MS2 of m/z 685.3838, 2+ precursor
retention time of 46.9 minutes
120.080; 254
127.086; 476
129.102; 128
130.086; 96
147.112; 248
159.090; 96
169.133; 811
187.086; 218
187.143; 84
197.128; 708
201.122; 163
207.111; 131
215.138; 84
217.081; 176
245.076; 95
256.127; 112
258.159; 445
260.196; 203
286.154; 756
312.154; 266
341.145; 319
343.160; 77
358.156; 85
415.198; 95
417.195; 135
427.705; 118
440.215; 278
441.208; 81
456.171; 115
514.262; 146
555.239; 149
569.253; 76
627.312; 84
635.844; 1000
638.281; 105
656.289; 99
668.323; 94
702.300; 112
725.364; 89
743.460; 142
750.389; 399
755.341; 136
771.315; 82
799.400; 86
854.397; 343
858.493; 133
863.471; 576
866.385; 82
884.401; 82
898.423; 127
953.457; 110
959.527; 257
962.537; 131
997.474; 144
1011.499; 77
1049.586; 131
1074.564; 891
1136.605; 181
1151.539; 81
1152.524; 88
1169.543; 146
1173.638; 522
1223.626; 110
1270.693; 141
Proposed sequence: VPVDTDLQEIIK, firm
Modified residues: none; Formula: C61H104N14O21; Monoisotopic mass: 1368.7500 Da; Bond coverage: 9 of 11; Neutral mass: 1368.753 Da
What each peak is:
129.102  y1-H2O
130.086  y1-NH3
147.112  y1
169.133  a2
197.128  b2
260.196  y2
312.154  internal PVD
635.844  y11^2
743.460  y6
858.493  y7
959.527  y8
997.474  b9
1074.564  y9
1173.638  y10
1270.693  y11

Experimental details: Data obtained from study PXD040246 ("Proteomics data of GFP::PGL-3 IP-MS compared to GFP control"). The sample is from Caenorhabditis elegans. Sample conditions: material: embryos; treatment: heat stress (26 °C); extract: GFP-Trap immunoprecipitation. Digestion protease: trypsin. Spectra were recorded on Orbitrap Exploris 480 using HCD fragmentation.